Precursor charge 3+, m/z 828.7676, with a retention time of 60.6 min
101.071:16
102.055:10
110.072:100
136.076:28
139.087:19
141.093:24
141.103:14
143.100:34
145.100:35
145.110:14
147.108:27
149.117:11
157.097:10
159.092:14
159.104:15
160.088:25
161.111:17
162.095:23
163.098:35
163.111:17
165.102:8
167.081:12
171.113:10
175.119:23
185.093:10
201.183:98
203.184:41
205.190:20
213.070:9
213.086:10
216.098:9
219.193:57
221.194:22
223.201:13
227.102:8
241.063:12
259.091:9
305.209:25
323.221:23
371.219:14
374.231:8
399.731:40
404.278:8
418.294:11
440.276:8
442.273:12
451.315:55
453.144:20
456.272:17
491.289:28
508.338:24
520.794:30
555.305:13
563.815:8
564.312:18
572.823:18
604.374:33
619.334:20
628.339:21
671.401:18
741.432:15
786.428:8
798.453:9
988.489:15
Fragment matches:
451.32 y1
508.34 y2
671.40 y3
786.43 y4
988.49 y6
491.29 b1
604.37 b2
741.43 b3
371.22 b3²⁺
798.45 b4
399.73 b4²⁺
456.27 b5²⁺
520.79 b6²⁺
564.31 b7²⁺
628.34 b8²⁺
555.31 b7-H2O²⁺
619.33 b8-H2O²⁺
101.07 immonium Q
102.06 immonium E
110.07 immonium H
136.08 immonium Y
159.09 immonium W
Putative IDs: {"(+304.21)-WLHGLESQIQSDDYGK(+304.21)": "99%"}
Mass error: -3.9 ppm; Explained intensity: 40%; Source protein: Spectrin beta chain, non-erythrocytic 1 (SPTBN1, Q01082); Protein positions: 1395-1410; Taxon: Homo sapiens

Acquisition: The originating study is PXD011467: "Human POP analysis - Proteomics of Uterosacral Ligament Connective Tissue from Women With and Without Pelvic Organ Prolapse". The sample is from Homo sapiens. Recorded for this sample: material: uterosacral ligament connective tissue. Protease: trypsin. The instrument in this experiment was Q Exactive.